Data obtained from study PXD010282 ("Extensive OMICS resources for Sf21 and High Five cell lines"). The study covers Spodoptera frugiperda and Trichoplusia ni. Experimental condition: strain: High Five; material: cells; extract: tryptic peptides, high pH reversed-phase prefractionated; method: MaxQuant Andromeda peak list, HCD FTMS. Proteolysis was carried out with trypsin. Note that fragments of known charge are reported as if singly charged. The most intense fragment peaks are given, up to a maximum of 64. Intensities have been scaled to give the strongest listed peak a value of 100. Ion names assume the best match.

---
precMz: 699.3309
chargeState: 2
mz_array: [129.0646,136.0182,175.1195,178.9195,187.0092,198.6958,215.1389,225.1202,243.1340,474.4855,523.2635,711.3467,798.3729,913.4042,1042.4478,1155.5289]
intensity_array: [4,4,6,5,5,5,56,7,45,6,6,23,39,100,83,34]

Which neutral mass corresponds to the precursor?
1396.647 Da, from (m/z − 1.00728) × 2.

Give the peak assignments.
175.12 is y1 +R, 523.26 is y4 +FNS, 711.35 is y6 +ST, 798.37 is y7 +S, 913.40 is y8 +N[+0.9840], 1042.45 is y9 +E, 1155.53 is y10 +I, 243.13 is b2 +EI, 215.14 is a2

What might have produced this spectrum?
EIIEN[+0.9840]SSTFNSR, 0.99

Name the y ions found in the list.
y1, y4, y6, y7, y8, y9 and y10.

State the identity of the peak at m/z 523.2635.
The m/z 523.2635 peak is y4, meaning the last 4 residues (FNSR), charge 1+.

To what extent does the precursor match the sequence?
m/z (calc) = 699.3308; error = +0.1 ppm.